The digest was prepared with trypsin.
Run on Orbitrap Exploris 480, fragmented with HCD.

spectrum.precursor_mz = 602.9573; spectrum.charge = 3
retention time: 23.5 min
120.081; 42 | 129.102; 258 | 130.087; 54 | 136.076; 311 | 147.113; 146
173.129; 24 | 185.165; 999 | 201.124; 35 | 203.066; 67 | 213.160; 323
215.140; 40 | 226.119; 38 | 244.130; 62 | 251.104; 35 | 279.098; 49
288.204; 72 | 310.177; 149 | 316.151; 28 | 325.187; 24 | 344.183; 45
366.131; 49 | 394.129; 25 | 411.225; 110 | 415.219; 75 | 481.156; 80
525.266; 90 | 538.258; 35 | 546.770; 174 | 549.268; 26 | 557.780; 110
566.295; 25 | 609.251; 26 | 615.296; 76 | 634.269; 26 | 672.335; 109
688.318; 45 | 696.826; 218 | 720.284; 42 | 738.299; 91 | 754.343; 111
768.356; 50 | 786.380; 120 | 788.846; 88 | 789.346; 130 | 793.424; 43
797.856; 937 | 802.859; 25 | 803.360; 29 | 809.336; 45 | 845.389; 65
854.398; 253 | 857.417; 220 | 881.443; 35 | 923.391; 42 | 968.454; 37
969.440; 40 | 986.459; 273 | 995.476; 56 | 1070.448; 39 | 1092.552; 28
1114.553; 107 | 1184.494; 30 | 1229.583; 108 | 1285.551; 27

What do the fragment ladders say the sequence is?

Precursor m/z 602.9573, charge 3+, neutral mass 1805.850 Da.

y series, read from the C-terminus, starting from water plus a proton (19.018):
y1 147.113: +128.095 = K
y2 310.177: +163.064 = Y
y3 411.225: +101.048 = T
y4 525.266: +114.041 = N
y5 672.335: +147.069 = F
y6 786.380: +114.045 = N
y7 857.417: +71.037 = A
y8 986.459: +129.042 = E
y9 1114.553: +128.094 = K
y10 1229.583: +115.030 = D
Difference between MH+ and the last y ion: 577.27 = a gap, not read here

b ladder, starting at 1.007 for a proton, read from the N-terminus:
b2 213.160: +212.153 = tentatively L/I + V, order unknown
b4 415.219: +202.059 = tentatively A + M, or C + V, or D + S, order unknown

From b 415.219, y 1229.583 and the neutral mass: 163.06 = Y

Result: [gap 212.153][gap 202.059]YDKEANFNTYK, incomplete where a mass is shown.

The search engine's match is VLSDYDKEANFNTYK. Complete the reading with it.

Gap 212.153 -> VL (212.152)
Gap 202.059 -> SD (202.059)
Its calculated mass is 1805.847 Da, and the precursor gives 1805.850.

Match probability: 99%
Identified fragments:
147.11	y1
310.18	y2
411.23	y3
525.27	y4
672.34	y5
786.38	y6
857.42	y7
986.46	y8
1114.55	y9
557.78	y9(2+)
1229.58	y10
615.30	y10(2+)
696.83	y11(2+)
754.34	y12(2+)
797.86	y13(2+)
854.40	y14(2+)
213.16	b2
415.22	b4
129.10	y1-18
130.09	y1-17
968.45	y8-18
969.44	y8-17
549.27	y9-17(2+)
688.32	y11-17(2+)
788.85	y13-18(2+)
789.35	y13-17(2+)
845.39	y14-18(2+)
185.17	a2
173.13	int LS-28
201.12	int LS
203.07	int SD
244.13	int DK
251.10	int DY-28
279.10	int DY
316.15	int LSD
366.13	int SDY
481.16	int SDYD
120.08	immonium F
136.08	immonium Y